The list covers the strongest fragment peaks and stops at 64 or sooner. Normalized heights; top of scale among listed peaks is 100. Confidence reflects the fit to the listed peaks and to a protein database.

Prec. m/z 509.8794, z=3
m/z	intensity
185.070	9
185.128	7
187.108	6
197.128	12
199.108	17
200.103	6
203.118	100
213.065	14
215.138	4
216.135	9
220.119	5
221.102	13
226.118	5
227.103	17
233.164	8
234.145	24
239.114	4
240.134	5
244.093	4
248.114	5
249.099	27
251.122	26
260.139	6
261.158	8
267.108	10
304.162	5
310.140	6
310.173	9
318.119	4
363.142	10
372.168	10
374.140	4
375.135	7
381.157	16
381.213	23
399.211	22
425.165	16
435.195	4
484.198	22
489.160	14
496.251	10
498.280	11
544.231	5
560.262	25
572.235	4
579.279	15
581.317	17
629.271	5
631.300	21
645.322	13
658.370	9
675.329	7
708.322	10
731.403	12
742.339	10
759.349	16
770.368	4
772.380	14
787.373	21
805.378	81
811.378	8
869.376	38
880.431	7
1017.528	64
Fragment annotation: 216.135 is y2-H2O | 234.145 is y2 | 251.122 is a2 | 381.213 is y3 | 435.195 is y7^2 | 579.279 is y5-CH4SO | 708.322 is y6-CH4SO | 805.378 is y7-CH4SO | 869.376 is y7
Peptide: FMDQHPEM[+15.9949]DFSK
Match confidence: fairly high
Cleavages seen: 3 of 11
Source protein: Nuclear migration protein nudC (NUDC, Q9Y266)
Position in protein: 316-327
Measured neutral mass: 1526.616 Da
Residues whose order the peaks leave open: F1-H5, P6-D9, S11-K12

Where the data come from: The sample was prepared from Homo sapiens. The sample: strain: SupT1; material: Flag immunoprecipitate from cell lysate. Peptides were produced with trypsin as the protease. Instrument used: Q Exactive. Charge deconvolution was applied to those fragments whose charge was readable.